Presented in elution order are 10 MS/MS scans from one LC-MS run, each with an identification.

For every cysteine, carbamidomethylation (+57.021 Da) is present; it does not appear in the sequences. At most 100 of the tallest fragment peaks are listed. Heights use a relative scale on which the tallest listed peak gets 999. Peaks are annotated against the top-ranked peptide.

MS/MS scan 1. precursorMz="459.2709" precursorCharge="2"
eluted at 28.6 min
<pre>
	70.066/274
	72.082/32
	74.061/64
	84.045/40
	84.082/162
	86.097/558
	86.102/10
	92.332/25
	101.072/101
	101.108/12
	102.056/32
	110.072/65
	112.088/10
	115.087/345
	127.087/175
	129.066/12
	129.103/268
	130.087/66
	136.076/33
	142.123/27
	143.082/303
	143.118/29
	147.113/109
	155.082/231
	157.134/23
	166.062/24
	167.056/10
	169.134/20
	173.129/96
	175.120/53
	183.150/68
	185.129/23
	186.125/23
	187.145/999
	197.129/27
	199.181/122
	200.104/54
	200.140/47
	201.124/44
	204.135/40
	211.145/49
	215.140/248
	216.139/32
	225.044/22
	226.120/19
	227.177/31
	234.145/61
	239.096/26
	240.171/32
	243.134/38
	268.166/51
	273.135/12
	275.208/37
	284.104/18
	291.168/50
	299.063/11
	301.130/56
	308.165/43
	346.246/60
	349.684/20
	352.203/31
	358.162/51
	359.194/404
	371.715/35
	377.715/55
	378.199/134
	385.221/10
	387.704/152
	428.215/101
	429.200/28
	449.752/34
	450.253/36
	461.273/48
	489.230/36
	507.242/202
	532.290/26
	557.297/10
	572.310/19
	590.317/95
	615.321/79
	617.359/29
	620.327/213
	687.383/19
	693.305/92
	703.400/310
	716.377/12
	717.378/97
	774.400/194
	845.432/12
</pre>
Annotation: 147.113 y(1); 275.208 y(2); 346.246 y(3); 461.273 y(4); 590.317 y(5); 703.400 y(6); 352.203 y(6)++; 215.140 b(2); 129.103 y(1)-H2O; 130.087 y(1)-NH3; 572.310 y(5)-H2O; 197.129 b(2)-H2O; 74.061 a(1); 187.145 a(2); 358.162 int(IED); 429.200 int(IEDA); 84.045 Imm-E-H2O; 84.082 Imm-K-NH3; 86.097 Imm-L/I; 101.108 Imm-K; 102.056 Imm-E
ID: TIIEDAKK - 99%
Share of listed intensity explained: 40%
Likely also present: AAGPLESSGK/2 at m/z 458.74, with 143.082 b(2); 200.104 b(3); 204.135 y(2); 291.168 y(3); 378.199 y(4); 507.242 y(5); 620.327 y(6); 717.378 y(7); 774.400 y(8)

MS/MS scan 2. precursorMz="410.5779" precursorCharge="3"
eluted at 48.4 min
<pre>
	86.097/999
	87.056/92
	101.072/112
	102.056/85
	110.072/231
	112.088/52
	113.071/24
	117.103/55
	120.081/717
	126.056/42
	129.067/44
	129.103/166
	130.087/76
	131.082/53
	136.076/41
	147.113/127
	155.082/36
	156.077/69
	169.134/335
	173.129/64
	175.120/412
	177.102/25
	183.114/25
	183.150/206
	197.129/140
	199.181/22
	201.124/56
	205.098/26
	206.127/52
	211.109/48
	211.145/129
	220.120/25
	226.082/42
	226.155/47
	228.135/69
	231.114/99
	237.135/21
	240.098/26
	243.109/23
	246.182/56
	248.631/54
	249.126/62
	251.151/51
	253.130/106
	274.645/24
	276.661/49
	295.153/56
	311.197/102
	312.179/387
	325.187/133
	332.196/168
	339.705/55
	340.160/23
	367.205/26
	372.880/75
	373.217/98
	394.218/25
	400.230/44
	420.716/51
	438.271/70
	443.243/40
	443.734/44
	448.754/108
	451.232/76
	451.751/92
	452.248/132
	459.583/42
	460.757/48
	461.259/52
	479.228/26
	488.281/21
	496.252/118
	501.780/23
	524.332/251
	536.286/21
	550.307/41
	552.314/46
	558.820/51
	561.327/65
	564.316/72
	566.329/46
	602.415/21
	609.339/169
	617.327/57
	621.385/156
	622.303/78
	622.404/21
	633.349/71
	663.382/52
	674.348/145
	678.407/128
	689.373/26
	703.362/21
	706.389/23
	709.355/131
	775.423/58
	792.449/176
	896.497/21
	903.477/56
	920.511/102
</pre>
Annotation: 175.120 y(1); 312.179 y(2); 206.127 y(3)++; 524.332 y(4); 621.385 y(5); 311.197 y(5)++; 678.407 y(6); 339.705 y(6)++; 792.449 y(7); 920.511 y(8); 460.757 y(8)++; 558.820 y(10)++; 372.880 y(10)+++; 211.145 b(2); 438.271 b(4); 552.314 b(5); 609.339 b(6); 706.389 b(7); 295.153 y(2)-NH3; 394.218 y(3)-NH3; 775.423 y(7)-NH3; 903.477 y(8)-NH3; 452.248 y(8)-NH3++; 501.780 y(9)-NH3++; 550.307 y(10)-NH3++; 183.150 a(2); 155.082 int(GP); 169.134 int(PV-CO); 197.129 int(PV); 228.135 int(VQ); 237.135 int(VH); 243.109 int(QN); 325.187 int(PVQ); 496.252 int(PVQNG); 86.097 Imm-L/I; 87.056 Imm-N; 101.072 Imm-Q; 110.072 Imm-H; 112.088 Imm-R-NH3; 373.217 y(10)+++ 13C; 461.259 y(8)++ 13C
ID: LPVQNGPIVHR - 99%
Share of listed intensity explained: 58%

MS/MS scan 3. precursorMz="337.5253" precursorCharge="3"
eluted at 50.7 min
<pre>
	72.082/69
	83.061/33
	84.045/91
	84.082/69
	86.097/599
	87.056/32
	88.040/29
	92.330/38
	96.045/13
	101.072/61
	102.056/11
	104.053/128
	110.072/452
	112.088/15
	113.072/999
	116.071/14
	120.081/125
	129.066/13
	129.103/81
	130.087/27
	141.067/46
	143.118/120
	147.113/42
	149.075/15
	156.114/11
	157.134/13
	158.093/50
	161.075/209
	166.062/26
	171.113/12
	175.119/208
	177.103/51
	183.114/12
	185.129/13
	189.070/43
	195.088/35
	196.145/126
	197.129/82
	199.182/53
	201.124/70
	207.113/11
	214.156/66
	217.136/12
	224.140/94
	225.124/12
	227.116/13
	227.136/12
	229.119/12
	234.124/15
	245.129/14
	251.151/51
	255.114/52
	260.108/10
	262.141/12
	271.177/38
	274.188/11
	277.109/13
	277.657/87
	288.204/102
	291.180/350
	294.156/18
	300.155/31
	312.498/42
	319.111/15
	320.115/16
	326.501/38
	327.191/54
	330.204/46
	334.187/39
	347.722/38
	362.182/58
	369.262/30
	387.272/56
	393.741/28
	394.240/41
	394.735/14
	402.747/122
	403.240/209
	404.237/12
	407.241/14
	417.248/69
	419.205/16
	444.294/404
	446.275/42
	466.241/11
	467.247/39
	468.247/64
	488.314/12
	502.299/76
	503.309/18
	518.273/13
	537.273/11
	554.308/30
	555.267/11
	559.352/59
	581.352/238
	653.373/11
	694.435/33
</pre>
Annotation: 175.119 y(1); 288.204 y(2); 387.272 y(3); 444.294 y(4); 581.352 y(5); 291.180 y(5)++; 694.435 y(6); 347.722 y(6)++; 189.070 b(2); 362.182 b(7)++; 158.093 y(1)-NH3; 271.177 y(2)-NH3; 369.262 y(3)-H2O; 403.240 y(7)-NH3++; 161.075 a(2); 195.088 int(HG); 251.151 int(LH); 260.108 int(MQ); 294.156 int(HGV); 407.241 int(LHGV); 72.082 Imm-V; 84.045 Imm-Q-NH3; 86.097 Imm-L/I; 101.072 Imm-Q; 104.053 Imm-M; 110.072 Imm-H; 112.088 Imm-R-NH3
ID: GMQLHGVLR - 99%
Share of listed intensity explained: 50%

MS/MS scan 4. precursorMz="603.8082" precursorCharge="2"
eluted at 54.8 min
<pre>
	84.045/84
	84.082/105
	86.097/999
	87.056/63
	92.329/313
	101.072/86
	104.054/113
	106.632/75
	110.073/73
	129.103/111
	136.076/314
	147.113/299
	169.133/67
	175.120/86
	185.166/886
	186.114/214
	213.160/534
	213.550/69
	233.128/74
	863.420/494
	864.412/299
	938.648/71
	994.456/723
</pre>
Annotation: 147.113 y(1); 863.420 y(8); 994.456 y(9); 213.160 b(2); 129.103 y(1)-H2O; 185.166 a(2); 84.045 Imm-E-H2O; 84.082 Imm-K-NH3; 86.097 Imm-L/I; 87.056 Imm-N; 104.054 Imm-M
ID: VLMSSANEDIK - 90%
Share of listed intensity explained: 72%

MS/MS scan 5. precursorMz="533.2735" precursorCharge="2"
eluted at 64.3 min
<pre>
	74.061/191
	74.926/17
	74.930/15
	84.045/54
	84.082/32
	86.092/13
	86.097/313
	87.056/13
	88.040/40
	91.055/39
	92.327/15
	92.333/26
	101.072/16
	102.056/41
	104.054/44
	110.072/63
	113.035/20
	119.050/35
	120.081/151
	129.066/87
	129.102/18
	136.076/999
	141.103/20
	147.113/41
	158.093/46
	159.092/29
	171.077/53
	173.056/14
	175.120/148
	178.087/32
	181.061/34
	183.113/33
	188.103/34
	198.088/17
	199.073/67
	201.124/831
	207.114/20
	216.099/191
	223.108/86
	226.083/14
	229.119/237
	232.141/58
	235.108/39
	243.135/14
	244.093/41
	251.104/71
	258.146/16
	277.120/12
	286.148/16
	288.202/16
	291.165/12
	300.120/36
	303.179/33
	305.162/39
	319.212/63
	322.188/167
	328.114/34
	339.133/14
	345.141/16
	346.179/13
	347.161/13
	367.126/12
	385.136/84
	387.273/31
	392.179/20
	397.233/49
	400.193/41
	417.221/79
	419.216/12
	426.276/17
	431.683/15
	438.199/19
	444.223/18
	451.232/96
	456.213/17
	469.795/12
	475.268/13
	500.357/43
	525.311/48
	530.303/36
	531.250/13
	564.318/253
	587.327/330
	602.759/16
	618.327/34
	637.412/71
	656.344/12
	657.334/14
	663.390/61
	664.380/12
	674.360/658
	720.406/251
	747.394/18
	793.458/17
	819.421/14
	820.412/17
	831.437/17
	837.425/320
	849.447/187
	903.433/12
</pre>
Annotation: 175.120 y(1); 303.179 y(2); 417.221 y(3); 530.303 y(4); 587.327 y(5); 674.360 y(6); 837.425 y(7); 419.216 y(7)++; 229.119 b(2); 392.179 b(3); 158.093 y(1)-NH3; 286.148 y(2)-NH3; 400.193 y(3)-NH3; 656.344 y(6)-H2O; 657.334 y(6)-NH3; 819.421 y(7)-H2O; 88.040 a(1); 201.124 a(2); 223.108 int(YS-CO); 251.104 int(YS); 258.146 int(SGL); 84.045 Imm-Q-NH3; 86.097 Imm-L/I; 87.056 Imm-N; 101.072 Imm-Q; 136.076 Imm-Y
ID: DLYSGLNQR - 99%
Share of listed intensity explained: 56%

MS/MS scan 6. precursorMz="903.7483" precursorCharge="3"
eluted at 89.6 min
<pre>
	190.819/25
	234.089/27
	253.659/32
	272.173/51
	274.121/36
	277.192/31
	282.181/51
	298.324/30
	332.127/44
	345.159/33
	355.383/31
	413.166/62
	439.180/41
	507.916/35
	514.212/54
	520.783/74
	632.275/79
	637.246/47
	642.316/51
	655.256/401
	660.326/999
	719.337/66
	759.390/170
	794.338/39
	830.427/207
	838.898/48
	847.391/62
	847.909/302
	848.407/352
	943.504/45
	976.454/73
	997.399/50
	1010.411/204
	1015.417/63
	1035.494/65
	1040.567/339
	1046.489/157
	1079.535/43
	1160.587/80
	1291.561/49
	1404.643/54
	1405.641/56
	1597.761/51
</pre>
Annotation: 660.326 y(6); 759.390 y(7); 830.427 y(8); 943.504 y(9); 1040.567 y(10); 520.783 y(10)++; 1597.761 y(15); 847.909 y(16)++; 332.127 b(3); 1015.417 b(11); 642.316 y(6)-H2O; 838.898 y(16)-H2O++; 997.399 b(11)-H2O; 282.181 int(PLA); 413.166 int(PGEE); 439.180 int(PPED); 514.212 int(PGEET); 655.256 int(PPEDTD); 848.407 y(16)++ 13C
ID: MEADGGVPNGSPPEDTDPLAVPGEETK - 90%
Share of listed intensity explained: 71%

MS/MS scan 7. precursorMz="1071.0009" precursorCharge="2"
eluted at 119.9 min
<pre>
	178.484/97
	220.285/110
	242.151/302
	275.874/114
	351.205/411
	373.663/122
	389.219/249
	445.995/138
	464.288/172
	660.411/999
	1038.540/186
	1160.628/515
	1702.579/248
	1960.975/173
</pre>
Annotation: 351.205 y(3); 464.288 y(4); 660.411 y(6); 1160.628 y(11); 242.151 b(2); 389.219 b(3)
ID: IQFMCGEDPSNAMPVIFGK - 90%
Share of listed intensity explained: 69%

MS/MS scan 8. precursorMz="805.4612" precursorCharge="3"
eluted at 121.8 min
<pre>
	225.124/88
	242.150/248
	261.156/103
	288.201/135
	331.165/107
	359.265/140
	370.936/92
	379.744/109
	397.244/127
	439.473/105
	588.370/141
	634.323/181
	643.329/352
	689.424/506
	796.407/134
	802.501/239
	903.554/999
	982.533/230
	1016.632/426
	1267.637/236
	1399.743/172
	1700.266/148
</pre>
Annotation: 359.265 y(3); 588.370 y(5); 689.424 y(6); 802.501 y(7); 903.554 y(8); 1016.632 y(9); 242.150 b(2); 982.533 b(8); 643.329 b(11)++; 225.124 b(2)-NH3; 1267.637 b(11)-H2O; 634.323 b(11)-H2O++
ID: LQELNRVESESLLTLTTQLVK - 90%
Share of listed intensity explained: 75%

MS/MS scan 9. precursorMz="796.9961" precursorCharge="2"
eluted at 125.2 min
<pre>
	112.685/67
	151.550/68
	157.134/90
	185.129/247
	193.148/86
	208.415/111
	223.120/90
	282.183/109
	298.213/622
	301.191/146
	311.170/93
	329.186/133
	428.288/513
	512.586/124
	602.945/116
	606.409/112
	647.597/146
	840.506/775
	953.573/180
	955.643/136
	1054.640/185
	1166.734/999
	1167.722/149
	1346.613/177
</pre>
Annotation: 428.288 y(4); 840.506 y(8); 1054.640 y(10); 185.129 b(2); 298.213 b(3); 157.134 a(2); 282.183 int(LPA)
ID: AIIIQTLPALMPLAK - 90%
Share of listed intensity explained: 46%

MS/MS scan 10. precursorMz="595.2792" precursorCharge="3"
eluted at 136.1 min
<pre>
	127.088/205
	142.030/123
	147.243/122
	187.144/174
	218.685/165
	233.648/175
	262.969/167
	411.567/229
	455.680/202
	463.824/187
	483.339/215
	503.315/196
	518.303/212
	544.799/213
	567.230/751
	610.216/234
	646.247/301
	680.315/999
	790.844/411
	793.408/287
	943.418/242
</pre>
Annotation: 567.230 y(4); 680.315 y(5); 793.408 y(6); 646.247 b(5); 790.844 y(13)-NH3++
ID: WSQEDMLTLLECMK - 90%
Share of listed intensity explained: 47%

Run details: Organism of origin: Mus musculus. Ten commonly used mouse syngeneic tumor models were characterised by proteomics, alongside genomics and transcriptomics, to compare them with human tumors for immuno-oncology model selection. Cells grown in vitro and tumors grown in immunocompetent strain-matched mice were split into membrane-enriched and soluble fractions. These runs are membrane fractions, one per model. Recorded for this sample: strain: EL4; tumor type: T cell lymphoma; extract: membrane-enriched fraction. Digestion of the proteins employed trypsin. Setup: Q Exactive, HCD.